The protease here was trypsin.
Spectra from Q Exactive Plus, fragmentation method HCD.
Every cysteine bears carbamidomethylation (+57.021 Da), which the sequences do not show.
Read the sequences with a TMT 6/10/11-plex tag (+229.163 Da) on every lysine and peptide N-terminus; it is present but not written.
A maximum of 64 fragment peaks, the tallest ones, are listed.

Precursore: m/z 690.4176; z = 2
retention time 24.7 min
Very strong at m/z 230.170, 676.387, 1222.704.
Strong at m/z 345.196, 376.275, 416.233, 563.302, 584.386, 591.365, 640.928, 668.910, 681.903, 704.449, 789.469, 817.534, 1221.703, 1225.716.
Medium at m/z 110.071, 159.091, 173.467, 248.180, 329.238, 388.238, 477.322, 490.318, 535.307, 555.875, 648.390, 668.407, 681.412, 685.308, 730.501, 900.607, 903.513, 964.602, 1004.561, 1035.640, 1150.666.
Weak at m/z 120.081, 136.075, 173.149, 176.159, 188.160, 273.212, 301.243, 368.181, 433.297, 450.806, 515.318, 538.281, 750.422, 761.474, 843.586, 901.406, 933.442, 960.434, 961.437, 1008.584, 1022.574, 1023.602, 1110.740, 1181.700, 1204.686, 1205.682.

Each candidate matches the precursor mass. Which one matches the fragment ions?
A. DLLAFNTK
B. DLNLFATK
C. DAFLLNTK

(C)
Matched b and y ions per candidate: 8 for A, 6 for B and 14 for C.

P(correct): 0.99
Ion assignments:
120.081,imm. F
230.170,tag ion
345.196,b1
376.275,y1
388.238,a2
416.233,b2
477.322,y2
535.307,a3
563.302,b3
591.365,y3
648.390,a4
676.387,b4
681.412,p-18^2
681.903,p-17^2
704.449,y4
761.474,a5
789.469,b5
817.534,y5
903.513,b6
964.602,y6
1004.561,b7
1035.640,y7